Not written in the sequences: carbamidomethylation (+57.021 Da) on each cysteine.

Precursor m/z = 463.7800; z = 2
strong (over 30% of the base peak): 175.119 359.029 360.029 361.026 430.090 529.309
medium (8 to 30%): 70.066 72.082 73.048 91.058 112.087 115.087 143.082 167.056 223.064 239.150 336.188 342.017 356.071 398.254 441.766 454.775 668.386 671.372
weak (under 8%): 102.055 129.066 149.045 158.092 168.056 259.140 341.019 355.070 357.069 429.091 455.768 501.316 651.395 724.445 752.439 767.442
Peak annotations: y1 +R at 175.119; y5 at 529.309; b2 +AA at 143.082; b4 +VR at 398.254; b7 +PGV at 651.395; b8 +T at 752.439; y1-NH3 at 158.092; y2-NH3 at 259.140; y6-NH3 at 668.386; b5-H2O²⁺ at 239.150; a2 at 115.087; a8 at 724.445; parent-H2O²⁺ at 454.775; imm(P) at 70.066; imm(V) at 72.082; imm(R-NH3) at 112.087
Matches:
1. AAVRPGVTR | confident, 99%
Formula: C39H71N15O11
Calculated mass: 925.5457 Da
Mass error: -0.3 ppm
Share of listed intensity explained: 33%
Bond coverage: 4 of 8
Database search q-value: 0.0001
Precursor neutral mass: 925.545 Da

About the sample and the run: The sample derives from Frankia alni ACN14a. Proteolysis was carried out with trypsin. Acquired on Q Exactive.